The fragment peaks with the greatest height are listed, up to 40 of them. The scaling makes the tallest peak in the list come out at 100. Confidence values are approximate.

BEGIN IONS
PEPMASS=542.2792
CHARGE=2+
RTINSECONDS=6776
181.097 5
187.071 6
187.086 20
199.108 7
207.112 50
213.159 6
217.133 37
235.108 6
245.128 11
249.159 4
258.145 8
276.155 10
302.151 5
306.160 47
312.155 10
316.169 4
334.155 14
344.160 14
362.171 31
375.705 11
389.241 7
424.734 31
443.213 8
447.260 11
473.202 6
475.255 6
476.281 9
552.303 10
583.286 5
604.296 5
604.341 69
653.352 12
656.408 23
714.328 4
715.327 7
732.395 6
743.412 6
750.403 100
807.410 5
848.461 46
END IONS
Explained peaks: y2-H2O (258.145); y2 (276.155); a2 (306.160); b2 (334.155); int PTY-H2O (344.160); int PTY (362.171); y6++ (375.705); y3 (389.241); int PTYI (475.255); y4 (552.303); int PTYIE (604.296); y5 (653.352); y6-H2O (732.395); y6 (750.403)
Top candidate: FWPTYIEK
Probability correct: 99%
Mods: none | Monoisotopic mass: 1082.5437 Da | Error: +0.2 ppm | Cleavages seen: 5 of 7 | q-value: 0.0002 | From protein: Rubredoxin:oxygen oxidoreductase, putative (CT2285, Q8KA83) | Location: 58-65 | Organism: Chlorobaculum tepidum | Measured neutral mass: 1082.544 Da | Residues the ladder does not order: F1-W2, E7-K8

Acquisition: This one is from Chlorobaculum tepidum TLS. Proteins were digested with trypsin. Frag. method: HCD.